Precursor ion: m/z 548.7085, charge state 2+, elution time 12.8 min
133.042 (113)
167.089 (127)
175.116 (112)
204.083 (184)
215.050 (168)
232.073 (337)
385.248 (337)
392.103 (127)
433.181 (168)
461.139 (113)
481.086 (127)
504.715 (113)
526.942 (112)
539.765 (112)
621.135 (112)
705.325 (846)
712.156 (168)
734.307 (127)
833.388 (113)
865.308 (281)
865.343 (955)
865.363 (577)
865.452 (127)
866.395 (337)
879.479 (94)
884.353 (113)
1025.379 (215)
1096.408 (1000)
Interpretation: AC[+57.0215]C[+57.0215]C[+57.0215]C[+57.0215]PIR
Posterior probability: 99%
Monoisotopic mass: 1095.4082 Da
Mass error: -5.3 ppm
Share of listed intensity explained: 62%
Cleavages seen: 5 of 7
Measured neutral mass: 1095.402 Da
Residues whose order the peaks leave open: P6-I7
Peaks accounted for: y1 at 175.116, y3 at 385.248, y5 at 705.325, y6 at 865.343, y6 2+ at 433.181, y7 at 1025.379, b2 at 232.073, b3 at 392.103, b5 at 712.156, a2 at 204.083, parent at 1096.408, imm C(cam) at 133.042

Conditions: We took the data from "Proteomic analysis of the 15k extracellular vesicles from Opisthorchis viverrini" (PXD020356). The sample derives from Opisthorchis viverrini. The study characterises the proteome of the larger extracellular vesicles (microvesicles pelleting at 15,000 g) released by the liver fluke Opisthorchis viverrini. Vesicles were split into surface-exposed peptides, luminal cargo and membrane-associated proteins, and each fraction was analysed by LC-MS/MS. Proteolysis was carried out with trypsin. Which instrument? TripleTOF 6600.